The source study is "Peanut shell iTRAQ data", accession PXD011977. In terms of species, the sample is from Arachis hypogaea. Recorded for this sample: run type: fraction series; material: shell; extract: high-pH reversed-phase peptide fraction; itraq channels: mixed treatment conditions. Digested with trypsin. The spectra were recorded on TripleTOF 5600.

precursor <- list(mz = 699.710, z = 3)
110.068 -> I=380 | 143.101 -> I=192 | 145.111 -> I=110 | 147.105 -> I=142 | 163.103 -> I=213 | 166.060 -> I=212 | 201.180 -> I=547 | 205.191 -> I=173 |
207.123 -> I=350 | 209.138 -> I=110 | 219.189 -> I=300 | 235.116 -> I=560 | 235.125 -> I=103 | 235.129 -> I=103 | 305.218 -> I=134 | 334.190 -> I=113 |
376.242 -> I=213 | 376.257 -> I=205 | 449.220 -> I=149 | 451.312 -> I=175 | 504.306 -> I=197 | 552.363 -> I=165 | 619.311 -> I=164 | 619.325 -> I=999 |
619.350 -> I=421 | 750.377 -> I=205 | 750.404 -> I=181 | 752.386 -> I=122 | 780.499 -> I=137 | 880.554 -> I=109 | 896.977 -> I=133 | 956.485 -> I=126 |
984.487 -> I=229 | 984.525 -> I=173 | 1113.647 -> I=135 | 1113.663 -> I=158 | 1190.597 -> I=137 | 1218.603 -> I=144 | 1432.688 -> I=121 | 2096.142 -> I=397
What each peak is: y1 at 451.31 | y2 at 552.36 | y7 at 1113.66 | b1 at 376.26 | b2 at 504.31 | b3 at 619.33 | b4 at 750.38 | b6 at 984.49 | b8 at 1218.60 | b10 at 1432.69 | a6 at 956.49 | a8 at 1190.60
Assignment: (itraq8)-AQDMPHPHVDLTK(itraq8) [99%]
Elemental formula: C78[13C]14H149N25[15N]2O26S; Monoisotopic mass: 2096.1298 Da; Bonds covered: 9 of 12; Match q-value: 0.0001; Precursor neutral mass: 2096.108 Da